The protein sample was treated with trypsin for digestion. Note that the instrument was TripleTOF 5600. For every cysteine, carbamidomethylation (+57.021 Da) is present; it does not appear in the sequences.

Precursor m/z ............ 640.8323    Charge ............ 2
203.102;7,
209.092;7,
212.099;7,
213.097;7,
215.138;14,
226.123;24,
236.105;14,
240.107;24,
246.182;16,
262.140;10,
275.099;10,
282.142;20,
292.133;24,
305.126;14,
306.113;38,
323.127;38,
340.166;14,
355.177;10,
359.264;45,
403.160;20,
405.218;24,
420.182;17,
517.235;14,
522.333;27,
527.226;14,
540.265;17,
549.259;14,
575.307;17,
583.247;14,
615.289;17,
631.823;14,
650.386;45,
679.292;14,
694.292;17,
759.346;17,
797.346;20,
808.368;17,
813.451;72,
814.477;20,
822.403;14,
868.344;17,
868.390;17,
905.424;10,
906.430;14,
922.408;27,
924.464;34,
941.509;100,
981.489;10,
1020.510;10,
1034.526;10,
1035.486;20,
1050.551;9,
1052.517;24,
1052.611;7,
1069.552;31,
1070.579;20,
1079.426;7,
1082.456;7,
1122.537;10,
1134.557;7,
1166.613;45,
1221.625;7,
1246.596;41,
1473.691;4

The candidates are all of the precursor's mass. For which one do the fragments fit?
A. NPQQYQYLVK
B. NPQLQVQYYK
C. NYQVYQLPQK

Choice A, NPQQYQYLVK. How many b and y ions match? 14 for A, 6 for B and 2 for C.

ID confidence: almost certain, 99%
Matched peaks:
- 212.10: b2+
- 246.18: y2+
- 340.17: b3+
- 359.26: y3+
- 522.33: y4+
- 575.31: y9-NH3++
- 583.25: internal QYQY
- 631.82: parent-H2O++
- 650.39: y5+
- 759.35: b6+
- 813.45: y6+
- 922.41: b7+
- 941.51: y7+
- 1035.49: b8+
- 1069.55: y8+
- 1134.56: b9+
- 1166.61: y9+